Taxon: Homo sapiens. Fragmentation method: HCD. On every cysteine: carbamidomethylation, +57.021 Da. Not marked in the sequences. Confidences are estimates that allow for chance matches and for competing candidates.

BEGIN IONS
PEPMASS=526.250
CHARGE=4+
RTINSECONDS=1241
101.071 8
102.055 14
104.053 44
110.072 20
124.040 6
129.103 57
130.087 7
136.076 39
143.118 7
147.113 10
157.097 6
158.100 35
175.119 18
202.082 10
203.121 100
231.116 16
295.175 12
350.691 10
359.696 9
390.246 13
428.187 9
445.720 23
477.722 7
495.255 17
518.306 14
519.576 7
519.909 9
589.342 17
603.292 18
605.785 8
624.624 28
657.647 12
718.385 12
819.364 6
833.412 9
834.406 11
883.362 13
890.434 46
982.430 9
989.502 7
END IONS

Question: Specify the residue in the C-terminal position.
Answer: The residue is arginine (R).

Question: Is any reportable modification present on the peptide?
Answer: Yes, the peptide bears oxidation on M4.

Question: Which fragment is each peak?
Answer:
  175.119 y1
  390.246 y3
  518.306 y4
  589.342 y5
  295.175 y5^2
  718.385 y6
  359.696 y6^2
  833.412 y7
  890.434 y8
  445.720 y8^2
  989.502 y9
  495.255 y9^2
  834.406 y15^2
  624.624 y17^3
  657.647 y18^3
  231.116 b2
  350.691 y6-H2O^2
  203.121 a2
  129.103 internal VG-CO
  157.097 internal VG
  101.071 imm(Q)
  102.055 imm(E)
  104.053 imm(M)
  136.076 imm(Y)

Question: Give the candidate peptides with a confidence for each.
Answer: MVGM[Oxidation]GQKDSYVGDEAQSKR [85%]; alternatively something else [15%]